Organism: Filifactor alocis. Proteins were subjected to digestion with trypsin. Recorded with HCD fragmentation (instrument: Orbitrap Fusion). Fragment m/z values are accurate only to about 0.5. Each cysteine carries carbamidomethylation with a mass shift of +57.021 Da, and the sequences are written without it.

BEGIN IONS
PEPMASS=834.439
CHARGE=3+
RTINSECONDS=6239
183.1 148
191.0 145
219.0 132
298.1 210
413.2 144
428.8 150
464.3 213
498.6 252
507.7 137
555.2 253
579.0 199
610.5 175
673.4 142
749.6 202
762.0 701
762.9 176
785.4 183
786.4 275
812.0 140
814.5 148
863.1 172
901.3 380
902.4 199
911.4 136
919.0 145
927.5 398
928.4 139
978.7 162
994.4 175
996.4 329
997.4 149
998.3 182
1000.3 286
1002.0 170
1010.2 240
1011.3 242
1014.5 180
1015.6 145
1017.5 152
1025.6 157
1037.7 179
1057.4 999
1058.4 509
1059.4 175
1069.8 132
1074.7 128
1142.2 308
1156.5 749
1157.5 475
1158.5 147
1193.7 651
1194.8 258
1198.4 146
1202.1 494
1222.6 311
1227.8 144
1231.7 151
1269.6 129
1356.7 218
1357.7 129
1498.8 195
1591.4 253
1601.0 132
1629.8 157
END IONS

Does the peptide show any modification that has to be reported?
No reportable modification.

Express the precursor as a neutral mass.
2500.295 Da, found by subtracting 1.00728 from the m/z and multiplying the difference by 3.

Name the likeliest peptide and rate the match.
MSPLSDTTGIAASIVGVDLFEHIK, probability 0.99

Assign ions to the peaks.
1057.4  y9+
1156.5  y10+
762.0  y22+++
1058.4  y9+ M+1
1157.5  y10+ M+1
901.3  y7+
1142.2  y22++
1000.3  y8+
786.4  y6+
1356.7  y12+
298.1  b3-H2O+
579.0  y10++
902.4  y7+ M+1
1498.8  y14+
191.0  a2+
673.4  b14++ or y5+
219.0  b2+
1357.7  y12+ M+1
1269.6  y11+

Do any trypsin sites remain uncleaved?
Zero.

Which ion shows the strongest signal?
You are looking at y9+ at m/z 1057.4, which corresponds to the last 9 residues (GVDLFEHIK), charge 1+.